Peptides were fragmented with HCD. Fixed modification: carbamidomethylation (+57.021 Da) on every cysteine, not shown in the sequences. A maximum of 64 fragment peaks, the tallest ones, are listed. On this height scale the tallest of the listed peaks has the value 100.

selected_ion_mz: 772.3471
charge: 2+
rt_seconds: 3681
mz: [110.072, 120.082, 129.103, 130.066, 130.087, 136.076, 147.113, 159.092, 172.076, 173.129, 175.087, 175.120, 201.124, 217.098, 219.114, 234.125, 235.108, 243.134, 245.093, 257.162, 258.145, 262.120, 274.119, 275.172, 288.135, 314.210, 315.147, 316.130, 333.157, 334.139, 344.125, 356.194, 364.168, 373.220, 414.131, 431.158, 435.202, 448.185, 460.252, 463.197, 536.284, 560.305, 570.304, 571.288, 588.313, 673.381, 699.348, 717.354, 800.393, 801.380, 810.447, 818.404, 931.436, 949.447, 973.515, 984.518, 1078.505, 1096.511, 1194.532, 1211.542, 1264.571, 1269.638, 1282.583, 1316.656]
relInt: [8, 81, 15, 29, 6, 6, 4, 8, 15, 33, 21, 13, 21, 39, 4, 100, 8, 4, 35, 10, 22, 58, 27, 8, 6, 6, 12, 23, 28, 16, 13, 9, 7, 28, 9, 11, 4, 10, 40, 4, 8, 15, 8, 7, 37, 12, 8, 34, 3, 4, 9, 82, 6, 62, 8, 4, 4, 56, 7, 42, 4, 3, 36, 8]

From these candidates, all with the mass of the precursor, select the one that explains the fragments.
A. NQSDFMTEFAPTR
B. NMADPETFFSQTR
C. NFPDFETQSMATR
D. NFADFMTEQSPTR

D. b and y ion matches: 2 for A, 1 for B, 3 for C and 13 for D.

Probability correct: 0.99
Peaks accounted for:
* 175.120 = y1
* 373.220 = y3
* 460.252 = y4
* 588.313 = y5
* 717.354 = y6
* 818.404 = y7
* 949.447 = y8
* 1096.511 = y9
* 1211.542 = y10
* 1282.583 = y11
* 262.120 = b2
* 333.157 = b3
* 448.185 = b4
* 356.194 = y3-NH3
* 570.304 = y5-H2O
* 571.288 = y5-NH3
* 699.348 = y6-H2O
* 800.393 = y7-H2O
* 801.380 = y7-NH3
* 931.436 = y8-H2O
* 1078.505 = y9-H2O
* 1264.571 = y11-H2O
* 245.093 = b2-NH3
* 315.147 = b3-H2O
* 316.130 = b3-NH3
* 431.158 = b4-NH3
* 234.125 = a2
* 219.114 = int(FA)
* 334.139 = int(FAD)
* 120.082 = F immonium